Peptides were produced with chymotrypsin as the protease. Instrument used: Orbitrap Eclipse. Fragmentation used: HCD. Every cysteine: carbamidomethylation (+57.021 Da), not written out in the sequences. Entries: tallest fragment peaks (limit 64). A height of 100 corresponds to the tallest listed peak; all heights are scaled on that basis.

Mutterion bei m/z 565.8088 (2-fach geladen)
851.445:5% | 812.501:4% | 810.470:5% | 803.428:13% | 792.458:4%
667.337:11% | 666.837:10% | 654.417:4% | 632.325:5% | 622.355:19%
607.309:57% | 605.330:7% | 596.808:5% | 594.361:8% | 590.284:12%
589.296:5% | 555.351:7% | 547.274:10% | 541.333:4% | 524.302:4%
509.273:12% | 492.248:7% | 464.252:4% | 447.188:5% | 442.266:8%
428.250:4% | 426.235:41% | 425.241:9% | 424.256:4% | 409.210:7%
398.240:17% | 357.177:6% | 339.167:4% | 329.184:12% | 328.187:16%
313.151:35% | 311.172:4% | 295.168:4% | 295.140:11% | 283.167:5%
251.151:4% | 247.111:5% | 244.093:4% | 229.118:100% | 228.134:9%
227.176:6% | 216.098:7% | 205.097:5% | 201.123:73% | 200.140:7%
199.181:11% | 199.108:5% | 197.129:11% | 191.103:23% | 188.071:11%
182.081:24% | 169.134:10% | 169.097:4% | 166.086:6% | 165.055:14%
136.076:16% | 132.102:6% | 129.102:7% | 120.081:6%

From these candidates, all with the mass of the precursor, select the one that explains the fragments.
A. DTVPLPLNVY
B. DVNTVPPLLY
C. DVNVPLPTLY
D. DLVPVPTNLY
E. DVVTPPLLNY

Best fit: D
Totals of matched b and y ions: 2 for A, 2 for B, 2 for C, 9 for D and 2 for E.

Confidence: near certain, 99%
Ion assignments:
  136.076 Imm-Y
  169.134 int(VP-28)
  182.081 y1
  197.129 int(VP)
  199.108 int(PT)
  200.140 int(NL-28)
  201.123 a2
  216.098 int(TN)
  228.134 int(NL)
  229.118 b2
  295.140 int(PTN-18)
  295.168 y2
  311.172 int(TNL-18)
  313.151 int(PTN)
  328.187 b3
  329.184 int(TNL)
  409.210 y3
  425.241 b4
  426.235 int(PTNL)
  492.248 y4-18
  509.273 int(PVPTN)
  524.302 b5
  589.296 y5-18
  590.284 y5-17
  607.309 y5
  622.355 int(PVPTNL)
  803.428 y7